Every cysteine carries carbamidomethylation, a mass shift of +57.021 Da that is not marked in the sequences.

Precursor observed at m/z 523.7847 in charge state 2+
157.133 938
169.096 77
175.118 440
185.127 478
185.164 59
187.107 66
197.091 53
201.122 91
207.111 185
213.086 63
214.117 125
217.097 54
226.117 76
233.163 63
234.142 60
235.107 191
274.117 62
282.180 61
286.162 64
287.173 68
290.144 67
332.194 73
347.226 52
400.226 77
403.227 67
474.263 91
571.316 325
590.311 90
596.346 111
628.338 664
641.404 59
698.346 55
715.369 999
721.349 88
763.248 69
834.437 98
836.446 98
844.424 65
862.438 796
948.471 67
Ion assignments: y(1) (175.118) | y(2) (290.144) | y(3) (403.227) | y(4) (474.263) | y(5) (571.316) | y(5)^2 (286.162) | y(6) (628.338) | y(7) (715.369) | y(8) (862.438) | b(2) (185.127) | b(3) (332.194) | y(7)-NH3 (698.346) | y(8)-H2O (844.424) | a(2) (157.133) | internal PA (169.096) | internal FS-CO (207.111) | internal FS-H2O (217.097) | internal GPA (226.117) | internal FS (235.107) | internal PAL (282.180)
Peptide call: ALFSGPALDR
Certainty: near certain, 99%
Chemical formula: C47H75N13O14; Mass error: -0.8 ppm; Intensity explained: 79%; Backbone bonds with an ion: 8 of 9; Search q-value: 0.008

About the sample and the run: The enzyme used for digestion was trypsin. The instrument in this experiment was Q Exactive.